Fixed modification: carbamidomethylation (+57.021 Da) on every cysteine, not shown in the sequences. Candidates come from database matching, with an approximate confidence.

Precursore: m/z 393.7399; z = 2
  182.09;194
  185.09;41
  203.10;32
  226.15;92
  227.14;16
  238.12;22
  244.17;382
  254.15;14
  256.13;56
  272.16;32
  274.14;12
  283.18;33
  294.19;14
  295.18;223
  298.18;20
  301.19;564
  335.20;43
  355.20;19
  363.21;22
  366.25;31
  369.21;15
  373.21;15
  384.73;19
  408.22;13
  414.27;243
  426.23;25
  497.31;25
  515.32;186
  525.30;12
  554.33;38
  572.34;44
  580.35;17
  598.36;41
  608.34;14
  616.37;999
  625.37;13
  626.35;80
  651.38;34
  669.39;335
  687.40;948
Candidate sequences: {"VATTLGPK": "99%"}
Theoretical neutral mass: 785.4647 Da | Error: +0.7 ppm | Share of listed intensity explained: 84% | Bond coverage: 6 of 7 | Protein: Mitochondrial heat shock protein 60-like protein (CTHT_0006080, G0RYB3) | Taxon: Chaetomium thermophilum | Cleavage: one end was not made by the enzyme
Assigned peaks:
616.37	y6
687.40	y7
301.19	y3
244.17	y2
669.39	y7-H2O
414.27	y4
515.32	y5
226.15	y2-H2O
256.13	internal ATT-H2O
335.20	y7-H2O^2+
185.09	internal TT-H2O
598.36	y6-H2O
283.18	y3-H2O
203.10	internal TT
272.16	b3
497.31	y5-H2O
355.20	b4-H2O
384.73	p-H2O^2+
227.14	y2-NH3
369.21	internal TLGP
373.21	b4
254.15	b3-H2O
274.14	internal ATT
525.30	b6-H2O

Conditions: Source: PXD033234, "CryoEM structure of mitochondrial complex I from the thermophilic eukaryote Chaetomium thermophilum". The sample analysed here came from Thermochaetoides thermophila. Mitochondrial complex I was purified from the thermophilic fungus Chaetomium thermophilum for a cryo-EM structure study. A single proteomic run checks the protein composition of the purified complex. Sample details: material: purified mitochondrial complex I. The peptides result from digestion with trypsin. Fragment spectra were generated by HCD and measured on Orbitrap Fusion Lumos.